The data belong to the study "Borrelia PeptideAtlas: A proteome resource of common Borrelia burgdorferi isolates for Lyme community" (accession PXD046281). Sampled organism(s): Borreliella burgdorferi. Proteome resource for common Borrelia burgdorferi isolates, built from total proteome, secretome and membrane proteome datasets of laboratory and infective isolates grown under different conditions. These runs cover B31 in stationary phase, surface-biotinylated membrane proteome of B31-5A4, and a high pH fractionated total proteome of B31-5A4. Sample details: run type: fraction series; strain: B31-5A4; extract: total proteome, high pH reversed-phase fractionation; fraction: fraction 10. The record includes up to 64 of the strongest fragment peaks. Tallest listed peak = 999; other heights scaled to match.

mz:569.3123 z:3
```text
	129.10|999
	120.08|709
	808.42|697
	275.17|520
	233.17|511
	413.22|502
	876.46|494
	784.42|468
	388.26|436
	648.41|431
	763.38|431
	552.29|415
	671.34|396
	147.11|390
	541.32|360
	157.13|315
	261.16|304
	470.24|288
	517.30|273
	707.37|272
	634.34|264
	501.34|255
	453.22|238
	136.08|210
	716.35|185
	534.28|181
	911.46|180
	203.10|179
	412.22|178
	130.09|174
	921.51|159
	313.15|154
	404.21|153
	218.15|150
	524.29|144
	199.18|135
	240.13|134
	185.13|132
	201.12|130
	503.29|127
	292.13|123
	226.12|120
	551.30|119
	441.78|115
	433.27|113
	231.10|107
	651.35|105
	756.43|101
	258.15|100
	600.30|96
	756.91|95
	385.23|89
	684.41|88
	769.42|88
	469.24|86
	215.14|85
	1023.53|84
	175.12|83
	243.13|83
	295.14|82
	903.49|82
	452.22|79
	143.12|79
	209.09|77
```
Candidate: unknown